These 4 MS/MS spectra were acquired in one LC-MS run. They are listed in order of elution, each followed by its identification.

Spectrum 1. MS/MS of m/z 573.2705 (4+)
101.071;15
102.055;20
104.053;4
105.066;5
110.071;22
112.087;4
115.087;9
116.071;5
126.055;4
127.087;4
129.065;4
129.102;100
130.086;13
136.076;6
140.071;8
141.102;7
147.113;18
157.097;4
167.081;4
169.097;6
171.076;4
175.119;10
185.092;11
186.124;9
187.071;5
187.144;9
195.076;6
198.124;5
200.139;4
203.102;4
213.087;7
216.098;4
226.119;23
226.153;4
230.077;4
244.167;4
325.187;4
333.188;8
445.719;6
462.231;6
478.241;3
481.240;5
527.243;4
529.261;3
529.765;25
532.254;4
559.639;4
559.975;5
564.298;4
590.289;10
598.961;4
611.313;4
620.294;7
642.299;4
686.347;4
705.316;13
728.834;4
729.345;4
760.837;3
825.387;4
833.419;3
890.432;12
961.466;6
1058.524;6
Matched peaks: {"y1": 175.12, "y3": 333.19, "y4": 462.23, "y5": 590.29, "y6": 705.32, "y7": 833.42, "y8": 890.43, "y8^2": 445.72, "y9": 961.47, "y9^2": 481.24, "y10": 1058.52, "y10^2": 529.77, "y14^2": 760.84, "b15^3": 529.26, "y14-64^2": 728.83, "b2-18": 213.09, "a1": 102.06, "a2": 203.10, "int(PAG)": 226.12, "int(PQV)": 325.19, "Q immonium": 101.07, "M immonium": 104.05, "R-17 immonium": 112.09}
Peptide call: ETSPQVKGEEM[Oxidation]PAGKDQEASR [near certain, 99%]
Organism: Homo sapiens; Precursor neutral mass: 2289.053 Da

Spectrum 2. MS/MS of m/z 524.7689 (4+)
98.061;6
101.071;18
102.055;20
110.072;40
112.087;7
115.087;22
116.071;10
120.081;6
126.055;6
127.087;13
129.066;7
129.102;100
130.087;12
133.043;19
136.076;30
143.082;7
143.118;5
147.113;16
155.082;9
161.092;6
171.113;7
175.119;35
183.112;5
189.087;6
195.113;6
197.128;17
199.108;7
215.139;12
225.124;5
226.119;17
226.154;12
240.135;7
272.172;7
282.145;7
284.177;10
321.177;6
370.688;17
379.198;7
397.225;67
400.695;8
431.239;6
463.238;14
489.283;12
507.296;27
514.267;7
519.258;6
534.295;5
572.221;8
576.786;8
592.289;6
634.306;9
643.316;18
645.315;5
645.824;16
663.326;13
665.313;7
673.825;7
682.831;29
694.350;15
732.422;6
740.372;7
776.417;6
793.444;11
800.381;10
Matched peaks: {"y1": 175.12, "y4^2": 284.18, "y6": 793.44, "y6^2": 397.23, "y8^2": 519.26, "y10^2": 634.31, "y11^2": 682.83, "b2": 226.15, "b5": 507.30, "y6-17": 776.42, "y11-18^2": 673.83, "b5-18": 489.28, "int(PPS)": 282.15, "int(PPPS)": 379.20, "int(PTEED)": 572.22, "Q immonium": 101.07, "E immonium": 102.06, "H immonium": 110.07, "R-17 immonium": 112.09}
Peptide call: KPPPSPQPTEEDPEHRVR [very likely, 90%]
Organism: Homo sapiens; Precursor neutral mass: 2095.046 Da

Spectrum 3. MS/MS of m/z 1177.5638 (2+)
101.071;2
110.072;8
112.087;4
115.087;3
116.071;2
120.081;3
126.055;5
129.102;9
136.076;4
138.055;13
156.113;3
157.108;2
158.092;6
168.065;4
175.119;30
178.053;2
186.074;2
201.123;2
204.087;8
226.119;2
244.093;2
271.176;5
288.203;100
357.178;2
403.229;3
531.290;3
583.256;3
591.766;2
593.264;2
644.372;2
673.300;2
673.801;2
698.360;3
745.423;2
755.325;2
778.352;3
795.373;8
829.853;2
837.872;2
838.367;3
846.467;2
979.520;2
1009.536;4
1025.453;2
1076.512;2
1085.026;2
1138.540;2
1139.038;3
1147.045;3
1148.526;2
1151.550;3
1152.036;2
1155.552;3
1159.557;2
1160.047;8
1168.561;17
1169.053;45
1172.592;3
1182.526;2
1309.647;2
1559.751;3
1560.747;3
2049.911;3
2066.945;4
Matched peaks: {"y1": 175.12, "y2": 288.20, "y3": 403.23, "y4": 531.29, "y5": 644.37, "y6": 745.42, "y7": 846.47, "y8": 1009.54, "y9": 1172.59, "y10": 1309.65, "y12": 1559.75, "y18^2": 1085.03, "b8": 795.37, "b11": 1182.53, "b11^2": 591.77, "b12^2": 673.30, "y1-18": 157.11, "y2-17": 271.18, "y18-17^2": 1076.51, "b8-17": 778.35, "b11-17^2": 583.26, "b18-17": 2049.91, "b18-17^2": 1025.45, "a1": 101.07, "a2": 158.09, "parent-18^2": 1168.56, "parent-17^2": 1169.05, "int(QD)": 244.09, "int(IQD)": 357.18, "H immonium": 110.07, "R-17 immonium": 112.09, "Y immonium": 136.08, "b12^2+i": 673.80, "y12+i": 1560.75}
Peptide call: QGPGPSRDYSHYYTTIQDLR [near certain, 99%]
Organism: Homo sapiens; Precursor neutral mass: 2353.113 Da

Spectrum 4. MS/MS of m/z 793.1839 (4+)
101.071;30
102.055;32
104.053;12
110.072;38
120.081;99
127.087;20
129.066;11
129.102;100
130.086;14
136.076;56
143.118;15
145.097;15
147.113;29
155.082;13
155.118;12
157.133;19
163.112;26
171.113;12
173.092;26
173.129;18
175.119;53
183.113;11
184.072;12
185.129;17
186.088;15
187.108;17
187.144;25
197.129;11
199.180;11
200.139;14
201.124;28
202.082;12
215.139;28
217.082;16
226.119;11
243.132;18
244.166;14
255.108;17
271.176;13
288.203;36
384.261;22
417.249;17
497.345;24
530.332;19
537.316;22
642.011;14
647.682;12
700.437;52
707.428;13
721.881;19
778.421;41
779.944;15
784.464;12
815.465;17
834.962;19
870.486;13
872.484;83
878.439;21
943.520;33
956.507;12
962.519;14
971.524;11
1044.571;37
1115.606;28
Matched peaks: {"y1": 175.12, "y2": 288.20, "y3": 417.25, "y4": 530.33, "y6": 700.44, "y7": 815.47, "y8": 872.48, "y9": 943.52, "y10": 1044.57, "y11": 1115.61, "b2": 200.14, "b3": 271.18, "b4": 384.26, "b5": 497.35, "b8": 784.46, "b10": 956.51, "b15^2": 721.88, "b16^2": 778.42, "b17^2": 834.96, "b18^2": 870.49, "b20^3": 647.68, "b2-17": 183.11, "b3-18^2": 127.09, "int(AG-28)": 101.07, "int(AG)": 129.07, "int(GL-28)": 143.12, "int(AT-28)": 145.10, "int(AT-18)": 155.08, "int(AI-28)": 157.13, "int(GL)": 171.11, "int(AT)": 173.09, "int(IS-28)": 173.13, "int(NS-18)": 184.07, "int(AI)": 185.13, "int(AN)": 186.09, "int(IS)": 201.12, "int(NS)": 202.08, "int(EL-28)": 215.14, "int(EL)": 243.13, "E immonium": 102.06}
Peptide call: KAAIISAEGDSKAAELIANSLATAGDGLIELR as its M+1 isotope [very likely, 85%]
Organism: Homo sapiens; Precursor neutral mass: 3168.706 Da (M+1 peak)

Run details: Sample organism: Homo sapiens. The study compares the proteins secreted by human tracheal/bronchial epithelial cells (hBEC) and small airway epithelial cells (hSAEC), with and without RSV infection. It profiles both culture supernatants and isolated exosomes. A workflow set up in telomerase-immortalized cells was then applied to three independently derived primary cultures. The protease here was trypsin. For these spectra the fragmentation method was HCD.